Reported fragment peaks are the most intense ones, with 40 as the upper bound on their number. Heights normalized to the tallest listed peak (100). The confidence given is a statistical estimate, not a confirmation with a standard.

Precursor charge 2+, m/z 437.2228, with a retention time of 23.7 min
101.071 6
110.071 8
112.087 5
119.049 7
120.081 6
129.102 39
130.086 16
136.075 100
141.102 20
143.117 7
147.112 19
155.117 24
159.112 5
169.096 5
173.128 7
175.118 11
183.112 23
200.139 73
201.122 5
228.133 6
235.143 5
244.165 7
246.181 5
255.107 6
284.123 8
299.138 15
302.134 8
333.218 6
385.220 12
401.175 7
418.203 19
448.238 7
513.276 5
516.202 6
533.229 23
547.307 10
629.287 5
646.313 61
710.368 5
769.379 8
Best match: YYVDSVK (0.80)
Neutral mass: 872.431 Da
Peak identities: y1 (147.112); y2 (246.181); y3 (333.218); y4 (448.238); y5 (547.307); y6 (710.368); y1-18 (129.102); y1-17 (130.086); a2 (299.138); internal VDS-18 (284.123); internal VDS (302.134); immonium Y (136.075)

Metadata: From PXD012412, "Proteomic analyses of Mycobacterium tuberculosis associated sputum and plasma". Organisms in this study: Mycobacterium tuberculosis and Homo sapiens. Sample details: extract: FASP tryptic digest. Digestion enzyme: trypsin. Instrument: Q Exactive, HCD.